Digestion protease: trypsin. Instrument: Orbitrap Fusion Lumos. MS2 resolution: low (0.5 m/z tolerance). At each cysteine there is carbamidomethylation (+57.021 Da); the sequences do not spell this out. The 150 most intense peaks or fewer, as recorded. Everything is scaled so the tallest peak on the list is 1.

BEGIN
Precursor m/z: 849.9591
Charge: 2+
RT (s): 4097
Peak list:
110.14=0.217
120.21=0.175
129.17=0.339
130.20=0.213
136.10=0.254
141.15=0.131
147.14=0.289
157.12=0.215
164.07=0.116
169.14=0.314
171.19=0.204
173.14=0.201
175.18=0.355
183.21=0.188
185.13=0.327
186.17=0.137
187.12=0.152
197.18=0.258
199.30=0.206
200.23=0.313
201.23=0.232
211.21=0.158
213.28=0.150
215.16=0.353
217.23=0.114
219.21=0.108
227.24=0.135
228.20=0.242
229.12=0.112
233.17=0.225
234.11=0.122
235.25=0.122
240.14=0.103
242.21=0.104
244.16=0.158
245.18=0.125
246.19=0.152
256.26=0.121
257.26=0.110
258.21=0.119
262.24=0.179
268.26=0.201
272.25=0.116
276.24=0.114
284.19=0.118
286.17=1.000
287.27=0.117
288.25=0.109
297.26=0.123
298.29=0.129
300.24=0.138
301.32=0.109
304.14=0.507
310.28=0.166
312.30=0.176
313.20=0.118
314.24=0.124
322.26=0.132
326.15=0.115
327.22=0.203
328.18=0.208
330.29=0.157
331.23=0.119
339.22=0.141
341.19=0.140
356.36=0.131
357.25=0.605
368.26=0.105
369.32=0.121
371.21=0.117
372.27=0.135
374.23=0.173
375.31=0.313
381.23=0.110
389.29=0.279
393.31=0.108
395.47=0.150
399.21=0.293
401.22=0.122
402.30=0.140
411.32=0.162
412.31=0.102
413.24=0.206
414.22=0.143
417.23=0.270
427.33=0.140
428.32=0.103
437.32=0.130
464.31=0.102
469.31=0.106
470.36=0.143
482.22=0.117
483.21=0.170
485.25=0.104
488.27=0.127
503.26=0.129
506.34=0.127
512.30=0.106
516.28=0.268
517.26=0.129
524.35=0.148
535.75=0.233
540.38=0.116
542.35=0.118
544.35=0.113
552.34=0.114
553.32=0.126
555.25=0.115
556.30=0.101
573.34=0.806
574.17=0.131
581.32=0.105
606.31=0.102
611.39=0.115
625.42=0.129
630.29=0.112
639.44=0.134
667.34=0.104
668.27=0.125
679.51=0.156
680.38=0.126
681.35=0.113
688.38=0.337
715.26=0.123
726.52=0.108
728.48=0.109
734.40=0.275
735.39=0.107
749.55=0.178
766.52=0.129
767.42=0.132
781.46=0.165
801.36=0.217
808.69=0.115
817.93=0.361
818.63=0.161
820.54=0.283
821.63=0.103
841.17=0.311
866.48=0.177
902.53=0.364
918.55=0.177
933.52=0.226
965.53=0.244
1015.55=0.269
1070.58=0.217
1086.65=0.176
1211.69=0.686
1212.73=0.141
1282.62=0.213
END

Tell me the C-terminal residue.
Lysine, written K.

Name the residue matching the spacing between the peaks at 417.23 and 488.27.
The residue matching the gap of 71.04 is alanine (A), residue mass 71.04.

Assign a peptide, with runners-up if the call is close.
MTAIAPVITIDGPSGAGK (confidence 99%)

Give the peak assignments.
129.17 y1-H2O; 147.14 y1; 187.12 y2-NH3; 215.16 b2-H2O; 233.17 b2; 258.21 y3-NH3; 276.24 a3; 286.17 b3-H2O; 304.14 b3; 314.24 y4-H2O; 389.29 a4; 399.21 b4-H2O; 401.22 y5-H2O or y9 2+; 417.23 b4; 470.36 b5-H2O; 488.27 b5; 516.28 y6; 573.34 y7; 574.17 y7 13C; 688.38 y8; 801.36 y9; 841.17 p-H2O 2+; 902.53 y10; 1015.55 y11; 1211.69 y13; 1212.73 y13 13C; 1282.62 y14

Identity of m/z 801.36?
The ion y9 gives the peak at m/z 801.36; it corresponds to the last 9 residues (IDGPSGAGK), charge 1+.

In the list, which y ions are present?
y1, y6, y7, y8, y9, y10, y11, y13 and y14.